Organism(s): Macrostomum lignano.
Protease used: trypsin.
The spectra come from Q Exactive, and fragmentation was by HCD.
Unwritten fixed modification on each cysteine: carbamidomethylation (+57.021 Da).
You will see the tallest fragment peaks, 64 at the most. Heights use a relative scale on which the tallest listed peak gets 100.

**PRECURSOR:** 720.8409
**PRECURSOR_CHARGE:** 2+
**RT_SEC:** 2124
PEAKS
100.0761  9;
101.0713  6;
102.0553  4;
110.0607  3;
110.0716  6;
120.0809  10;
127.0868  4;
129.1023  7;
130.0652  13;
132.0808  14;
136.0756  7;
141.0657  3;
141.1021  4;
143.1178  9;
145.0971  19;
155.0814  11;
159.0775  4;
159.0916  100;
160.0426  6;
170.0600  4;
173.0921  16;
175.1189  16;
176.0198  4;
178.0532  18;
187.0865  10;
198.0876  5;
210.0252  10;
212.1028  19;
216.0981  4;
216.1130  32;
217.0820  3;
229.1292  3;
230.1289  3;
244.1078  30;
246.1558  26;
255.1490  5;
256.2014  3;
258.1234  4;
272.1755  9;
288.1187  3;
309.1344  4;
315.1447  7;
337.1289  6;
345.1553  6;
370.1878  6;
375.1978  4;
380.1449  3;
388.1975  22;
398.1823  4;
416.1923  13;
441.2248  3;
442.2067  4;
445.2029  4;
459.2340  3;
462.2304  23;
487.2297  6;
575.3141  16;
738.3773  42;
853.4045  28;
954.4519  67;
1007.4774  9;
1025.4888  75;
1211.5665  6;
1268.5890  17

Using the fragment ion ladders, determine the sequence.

Precursor m/z 720.8409 at 2+ works out to 1439.667 Da neutral mass.

y ladder, read from the C-terminal end, beginning with water plus a proton (19.018):
y1 175.1189: +156.1011 = R
y2 246.1558: +71.0369 = A
y3 375.1978: +129.0420 = E
y4 462.2304: +87.0326 = S
y5 575.3141: +113.0837 = L/I
y6 738.3773: +163.0632 = Y
y7 853.4045: +115.0272 = D
y8 954.4519: +101.0474 = T
y9 1025.4888: +71.0369 = A
y10 1211.5665: +186.0777 = W
y11 1268.5890: +57.0225 = G
The last y ion falls 172.09 short of MH+, which corresponds to a gap, perhaps A + T

b series read N-terminus first; origin at a proton (1.007):
b2 173.0921: +172.0848 = a gap, perhaps A + T
b4 416.1923: +243.1002 = a gap, perhaps D + Q, or E + N, or G + W
b5 487.2297: +71.0374 = A

From these steps alone: (172.0848 Da)GWATDYLSEAR. L = Leu or Ile.

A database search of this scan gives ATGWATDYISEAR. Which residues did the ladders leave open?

Gap 172.0848 -> AT (172.085)
The peptide's calculated mass is 1439.668 Da.

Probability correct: 99%
Interpreted peaks: 102.0553 (imm. E), 136.0756 (imm. Y), 141.0657 (int TG-H2O), 145.0971 (a2), 155.0814 (b2-H2O), 159.0775 (int TG), 159.0916 (imm. W), 173.0921 (b2), 175.1189 (y1), 212.1028 (b3-H2O), 216.1130 (int GW-CO), 217.0820 (int TD), 229.1292 (y2-NH3), 230.1289 (int WA-CO), 244.1078 (int GW), 246.1558 (y2), 258.1234 (int WA), 288.1187 (int ATD), 315.1447 (int GWA), 345.1553 (int TGW), 375.1978 (y3), 380.1449 (int TDY), 388.1975 (a4), 398.1823 (b4-H2O), 416.1923 (b4), 445.2029 (y4-NH3), 459.2340 (a5), 462.2304 (y4), 487.2297 (b5), 575.3141 (y5), 738.3773 (y6), 853.4045 (y7), 954.4519 (y8), 1007.4774 (y9-H2O), 1025.4888 (y9), 1211.5665 (y10), 1268.5890 (y11)